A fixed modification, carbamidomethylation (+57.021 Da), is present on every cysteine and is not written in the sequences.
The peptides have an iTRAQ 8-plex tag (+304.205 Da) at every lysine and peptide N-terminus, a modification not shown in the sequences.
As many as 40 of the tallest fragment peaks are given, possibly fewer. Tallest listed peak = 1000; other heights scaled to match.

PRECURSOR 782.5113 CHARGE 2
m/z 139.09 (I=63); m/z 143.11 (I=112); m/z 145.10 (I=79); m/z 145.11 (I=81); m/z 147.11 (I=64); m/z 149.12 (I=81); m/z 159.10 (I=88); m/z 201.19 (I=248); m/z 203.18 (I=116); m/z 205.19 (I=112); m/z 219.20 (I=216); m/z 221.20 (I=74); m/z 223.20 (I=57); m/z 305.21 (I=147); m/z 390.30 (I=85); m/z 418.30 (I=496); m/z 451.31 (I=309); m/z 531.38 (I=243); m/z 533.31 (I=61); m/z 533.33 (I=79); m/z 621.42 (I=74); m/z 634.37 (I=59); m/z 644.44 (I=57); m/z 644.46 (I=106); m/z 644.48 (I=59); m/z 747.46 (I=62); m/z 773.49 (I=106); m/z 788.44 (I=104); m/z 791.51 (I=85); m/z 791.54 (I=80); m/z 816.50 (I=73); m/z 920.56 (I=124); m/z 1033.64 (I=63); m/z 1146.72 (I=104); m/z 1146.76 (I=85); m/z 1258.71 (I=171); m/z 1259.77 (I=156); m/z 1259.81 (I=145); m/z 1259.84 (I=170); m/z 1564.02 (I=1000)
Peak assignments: y1 +K at 451.31, y3 +GL at 621.42, y5 +GL at 791.54, y6 +E at 920.56, y7 +I at 1033.64, y8 +L at 1146.72, b1 +L at 418.30, b2 +L at 531.38, b3 +I at 644.46, b4 +E at 773.49, a1 at 390.30, precursor at 1564.02, tag ion at 305.21
Likeliest peptide: LLIEGLGLK [99%]
Molecular formula: C59[13C]14H130N16[15N]2O18; Calculated monoisotopic mass: 1563.0221 Da; Error: -9.0 ppm; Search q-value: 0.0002; Source protein: Alpha-methylacyl-CoA racemase (SLC45A2, A0ABI7Y157); Residues: 243-251; Observed mass: 1563.008 Da; Residues the ladder does not order: G5-L6, G7-L8

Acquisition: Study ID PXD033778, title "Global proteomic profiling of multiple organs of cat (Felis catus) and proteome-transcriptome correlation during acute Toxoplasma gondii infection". Sample organism: Felis catus. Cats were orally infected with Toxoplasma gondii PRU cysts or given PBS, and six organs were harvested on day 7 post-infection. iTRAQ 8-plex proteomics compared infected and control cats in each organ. The sample: time: 7 days post-infection. Digestion: trypsin. Instrument for these spectra: TripleTOF 5600.